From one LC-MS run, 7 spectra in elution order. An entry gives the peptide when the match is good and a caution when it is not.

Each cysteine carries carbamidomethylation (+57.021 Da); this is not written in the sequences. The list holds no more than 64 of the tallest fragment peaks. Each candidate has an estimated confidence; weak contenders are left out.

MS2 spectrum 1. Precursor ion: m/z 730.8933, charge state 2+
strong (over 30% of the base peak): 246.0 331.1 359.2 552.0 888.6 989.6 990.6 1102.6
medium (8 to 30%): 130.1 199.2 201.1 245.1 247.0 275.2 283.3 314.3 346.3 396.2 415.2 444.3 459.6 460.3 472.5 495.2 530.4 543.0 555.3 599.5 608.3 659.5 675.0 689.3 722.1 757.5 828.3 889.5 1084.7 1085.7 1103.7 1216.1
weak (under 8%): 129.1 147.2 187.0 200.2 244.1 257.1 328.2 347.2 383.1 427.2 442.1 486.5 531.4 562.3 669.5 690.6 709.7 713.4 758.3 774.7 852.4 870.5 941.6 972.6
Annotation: y1+ 147.2, y2+ 275.2, y3+ 346.3, y4+ 459.6, y5+ 530.4, y6+ 659.5, y8+ 888.6, y9+ 989.6, y10+ 1102.6, y10++ 552.0, y11++ 608.3, b3+ 246.0, b4+ 359.2, b5+ 472.5, y1-H2O+ 129.1, y1-NH3+ 130.1, y3-H2O+ 328.2, y7-NH3+ 757.5, y8-H2O+ 870.5, y9-NH3+ 972.6, y9-H2O++ 486.5, y10-H2O+ 1084.7, y10-H2O++ 543.0, y11-H2O++ 599.5, b6-H2O+ 555.3, b7-H2O+ 669.5, a5+ 444.3, precursor-H2O++ 722.1, y8+ isotope 889.5, y9+ isotope 990.6, y10-H2O+ isotope 1085.7, y10+ isotope 1103.7
ID: GGMILTNDEALAKK (prob. 99%)
PTMs: none
Molecular formula: C62H109N17O21S
Matched intensity: 72%
Bonds covered: 10 of 13
Protein: Serine hydroxymethyltransferase (glyA, A9VYW6)
Neutral mass: 1459.772 Da
Order not fixed by the main ion series: G1-M3, N7-D8

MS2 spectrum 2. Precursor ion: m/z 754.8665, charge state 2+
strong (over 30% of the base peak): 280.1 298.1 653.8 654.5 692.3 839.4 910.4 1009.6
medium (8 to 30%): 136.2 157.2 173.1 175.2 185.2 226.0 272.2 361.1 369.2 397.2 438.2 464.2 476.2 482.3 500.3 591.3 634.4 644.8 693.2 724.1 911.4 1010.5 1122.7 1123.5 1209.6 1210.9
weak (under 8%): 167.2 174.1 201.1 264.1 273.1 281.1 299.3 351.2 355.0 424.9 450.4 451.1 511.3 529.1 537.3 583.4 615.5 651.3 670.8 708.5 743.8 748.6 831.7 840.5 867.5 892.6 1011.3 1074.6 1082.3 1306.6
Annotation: y3+ 361.1, y4+ 476.2, y5+ 591.3, y6+ 692.3, y7+ 839.4, y8+ 910.4, y9+ 1009.6, y10+ 1122.7, y11+ 1209.6, y12++ 653.8, b5+ 500.3, y1-H2O+ 157.2, y12-H2O++ 644.8, b2-H2O+ 185.2, b4-H2O+ 369.2, b5-H2O+ 482.3, a3+ 272.2, y1+ or a2+ 175.2, y6+ isotope 693.2, y7+ isotope 840.5, y8+ isotope 911.4, y9+ isotope 1010.5, y10+ isotope 1123.5
ID: TTPSIVAFTDDGER (prob. 99%)
PTMs: none
Molecular formula: C64H101N17O25
Matched intensity: 61%
Bonds covered: 10 of 13
Protein: Chaperone protein DnaK (dnaK, A9W6R7)
Neutral mass: 1507.718 Da
Order not fixed by the main ion series: G12-R14

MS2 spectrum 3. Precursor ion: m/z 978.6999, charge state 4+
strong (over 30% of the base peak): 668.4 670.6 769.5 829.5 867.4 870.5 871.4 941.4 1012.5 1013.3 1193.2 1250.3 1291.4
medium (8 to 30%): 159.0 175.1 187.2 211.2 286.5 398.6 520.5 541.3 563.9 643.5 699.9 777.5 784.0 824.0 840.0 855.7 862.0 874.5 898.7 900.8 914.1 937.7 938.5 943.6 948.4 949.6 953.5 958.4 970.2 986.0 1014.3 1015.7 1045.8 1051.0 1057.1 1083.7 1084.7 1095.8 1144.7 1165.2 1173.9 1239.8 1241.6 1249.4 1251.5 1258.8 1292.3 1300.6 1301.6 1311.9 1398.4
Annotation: y1+ 175.1, y4+ 668.4, y5+ 769.5, y6+ 870.5, y7+ 941.4, y8+ 1012.5, b15++ 829.5, b23+++ 867.4, b23-H2O++ 1291.4, b25-H2O++ 1398.4, W immonium 159.0, y6+ isotope 871.4
ID: IGEVHEGAATMDWMEQEQERGITITSAATTCFWR (prob. 90%)
PTMs: only the fixed ones
Molecular formula: C167H255N47O56S3
Matched intensity: 31%
Bonds covered: 8 of 33
Protein: Elongation factor G (fusA, A9W4P8)
Neutral mass: 3910.770 Da
Order not fixed by the main ion series: I1-E15, Q16-T23, I24-S26, C31-W33

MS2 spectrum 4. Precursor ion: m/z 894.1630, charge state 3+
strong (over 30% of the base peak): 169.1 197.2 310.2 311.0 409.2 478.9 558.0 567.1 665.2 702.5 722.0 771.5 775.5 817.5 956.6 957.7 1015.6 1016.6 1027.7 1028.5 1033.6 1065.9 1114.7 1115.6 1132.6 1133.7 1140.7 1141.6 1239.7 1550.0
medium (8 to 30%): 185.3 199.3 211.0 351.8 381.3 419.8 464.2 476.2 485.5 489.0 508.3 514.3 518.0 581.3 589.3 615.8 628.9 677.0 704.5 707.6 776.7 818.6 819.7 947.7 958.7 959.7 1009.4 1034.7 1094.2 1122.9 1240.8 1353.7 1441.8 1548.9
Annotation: y8+ 956.6, y9+ 1027.7, y9++ 514.3, y10+ 1140.7, y11+ 1239.7, y12++ 677.0, y14+ 1548.9, b5+ 476.2, b6+ 589.3, b7+ 702.5, b7++ 351.8, b8+ 817.5, b8++ 409.2, b10+ 1033.6, b11+ 1132.6, b11++ 567.1, b13++ 665.2, b14+ 1441.8, y6-H2O+ 704.5, y20-H2O++ 1094.2, b10-H2O+ 1015.6, b11-H2O+ 1114.7, b8+ isotope 818.6, y8+ isotope 957.7, y9+ isotope 1028.5, b10+ isotope 1034.7, b11-H2O+ isotope 1115.6, b11+ isotope 1133.7, y10+ isotope 1141.6, y11+ isotope 1240.8
ID: HGPIALIDESVPVIVIAPHDAIFEK (prob. 99%)
PTMs: none
Molecular formula: C125H198N30O35
Matched intensity: 53%
Bonds covered: 11 of 24
Protein: Glutamine--fructose-6-phosphate aminotransferase [isomerizing] (glmS, A0AAX3WDS7)
Neutral mass: 2679.467 Da
Order not fixed by the main ion series: H1-A5, E9-S10, P12-V13, P18-K25

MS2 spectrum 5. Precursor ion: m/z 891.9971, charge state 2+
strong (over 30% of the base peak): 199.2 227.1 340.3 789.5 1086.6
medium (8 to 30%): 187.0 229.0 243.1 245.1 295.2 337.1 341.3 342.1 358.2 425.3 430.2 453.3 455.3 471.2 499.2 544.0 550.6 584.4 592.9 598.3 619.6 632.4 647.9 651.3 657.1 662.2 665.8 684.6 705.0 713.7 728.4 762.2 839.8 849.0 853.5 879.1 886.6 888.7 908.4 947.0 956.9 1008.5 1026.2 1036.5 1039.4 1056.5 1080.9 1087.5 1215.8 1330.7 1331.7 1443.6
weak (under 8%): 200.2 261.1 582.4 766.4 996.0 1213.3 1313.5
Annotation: y5+ 619.6, y7+ 789.5, y8+ 888.7, y10+ 1086.6, y10++ 544.0, y11+ 1215.8, y12+ 1330.7, y12++ 665.8, y13+ 1443.6, b2+ 227.1, b3+ 340.3, b4+ 453.3, y2-NH3+ 245.1, y12-NH3+ 1313.5, b5-H2O+ 550.6, a2+ 199.2, a4+ 425.3, a7+ 766.4, y10+ isotope 1087.5, y12+ isotope 1331.7
ID: LLLLDEPTVGLDLESR (prob. 99%)
PTMs: none
Molecular formula: C79H135N19O27
Matched intensity: 52%
Bonds covered: 8 of 15
Neutral mass: 1781.980 Da
Order not fixed by the main ion series: P7-T8, G10-L11, D12-R16

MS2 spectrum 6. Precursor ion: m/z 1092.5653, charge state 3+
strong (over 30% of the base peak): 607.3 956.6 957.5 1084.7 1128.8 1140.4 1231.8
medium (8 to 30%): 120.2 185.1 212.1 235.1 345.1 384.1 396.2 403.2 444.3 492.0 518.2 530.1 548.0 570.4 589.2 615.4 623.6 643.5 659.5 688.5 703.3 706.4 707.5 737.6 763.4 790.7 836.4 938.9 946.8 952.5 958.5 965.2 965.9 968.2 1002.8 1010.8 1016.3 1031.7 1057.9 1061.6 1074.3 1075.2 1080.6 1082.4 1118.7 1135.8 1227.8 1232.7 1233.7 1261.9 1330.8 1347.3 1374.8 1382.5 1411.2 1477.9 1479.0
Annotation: y3+ 345.1, y6+ 570.4, y10+ 1031.7, y11+ 1128.8, y12+ 1227.8, y13+ 1374.8, y21++ 1140.4, y24++ 1347.3, y26++ 1411.2, y27+++ 965.2, b2+ 185.1, b26++ 1382.5, b19-H2O++ 1016.3, F immonium 120.2
ID: AIAQAGADWIHLDVMDGHFVPNISFGPAVVK (prob. 90%)
PTMs: none
Molecular formula: C151H227N39O41S
Matched intensity: 21%
Bonds covered: 12 of 30
Protein: Ribulose-phosphate 3-epimerase (rpe, A0AAX3WH95)
Neutral mass: 3274.674 Da
Order not fixed by the main ion series: A1-I2, A3-Q4, G6-A7, D8-I10, H11-H18, N22-F25, P27-A28, V29-K31

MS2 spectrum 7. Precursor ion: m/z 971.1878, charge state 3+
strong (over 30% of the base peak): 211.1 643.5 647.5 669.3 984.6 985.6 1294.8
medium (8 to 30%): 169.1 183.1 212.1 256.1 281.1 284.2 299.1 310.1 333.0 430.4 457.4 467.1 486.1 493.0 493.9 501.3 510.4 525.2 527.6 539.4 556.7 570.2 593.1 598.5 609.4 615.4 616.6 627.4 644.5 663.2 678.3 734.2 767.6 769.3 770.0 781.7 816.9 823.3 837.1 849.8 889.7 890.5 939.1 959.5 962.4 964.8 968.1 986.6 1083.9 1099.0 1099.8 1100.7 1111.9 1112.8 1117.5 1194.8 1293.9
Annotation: y4+ 430.4, y5+ 501.3, y9++ 457.4, y11+ 1111.9, y13++ 678.3, y19++ 964.8, b5+ 609.4, b8+ 984.6, b8++ 493.0, b10++ 593.1, b11++ 643.5, y8-NH3+ 767.6, y13-H2O++ 669.3, b8+ isotope 985.6, y11+ isotope 1112.8
ID: RPEILFLDEATSALDEPTEAVIAAALR (prob. 35%)
Neutral mass: 2910.542 Da

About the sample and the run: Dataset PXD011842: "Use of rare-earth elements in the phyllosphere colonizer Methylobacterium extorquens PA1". Organism: Methylorubrum extorquens PA1. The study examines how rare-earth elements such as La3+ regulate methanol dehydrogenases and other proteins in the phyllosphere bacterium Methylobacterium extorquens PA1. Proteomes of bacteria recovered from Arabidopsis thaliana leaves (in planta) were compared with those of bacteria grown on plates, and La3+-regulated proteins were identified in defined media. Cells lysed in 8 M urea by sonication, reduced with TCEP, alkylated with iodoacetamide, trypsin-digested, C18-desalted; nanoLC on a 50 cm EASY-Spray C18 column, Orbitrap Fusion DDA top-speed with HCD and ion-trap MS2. Sample conditions: strain: PA1; material: bacterial cells. Cleavage enzyme: trypsin. Fragmentation by HCD; spectra measured on Orbitrap Fusion. Fragment masses are of low resolution, good to about 0.5 m/z.